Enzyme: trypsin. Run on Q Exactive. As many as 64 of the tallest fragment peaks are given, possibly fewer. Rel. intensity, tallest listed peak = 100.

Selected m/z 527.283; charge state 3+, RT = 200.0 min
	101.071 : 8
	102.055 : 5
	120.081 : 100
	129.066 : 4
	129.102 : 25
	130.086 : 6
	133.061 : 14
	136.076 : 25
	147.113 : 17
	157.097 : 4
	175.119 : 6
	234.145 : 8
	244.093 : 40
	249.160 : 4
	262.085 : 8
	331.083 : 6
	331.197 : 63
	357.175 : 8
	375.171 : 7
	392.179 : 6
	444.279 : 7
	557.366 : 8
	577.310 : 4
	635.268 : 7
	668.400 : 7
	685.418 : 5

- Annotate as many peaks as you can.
  147.113: y1
234.145: y2
331.197: y3
444.279: y4
557.366: y5
685.418: y6
244.093: b2
357.175: b3
635.268: b5
129.102: y1-H2O
130.086: y1-NH3
157.097: y3-H2O²⁺
668.400: y6-NH3
392.179: IYD internal
101.071: immonium Q
120.081: immonium F
136.076: immonium Y

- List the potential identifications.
  DQIYDIFQLLPSK
Probability: 99%

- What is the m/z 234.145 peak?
  For m/z 234.145, the assignment is y2: the last 2 residues (SK), charge 1+.

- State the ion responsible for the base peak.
  The peak at m/z 120.081 belongs to immonium F, i.e. the immonium ion of phenylalanine.

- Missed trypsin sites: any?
  No, none.

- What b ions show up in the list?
  b2, b3 and b5.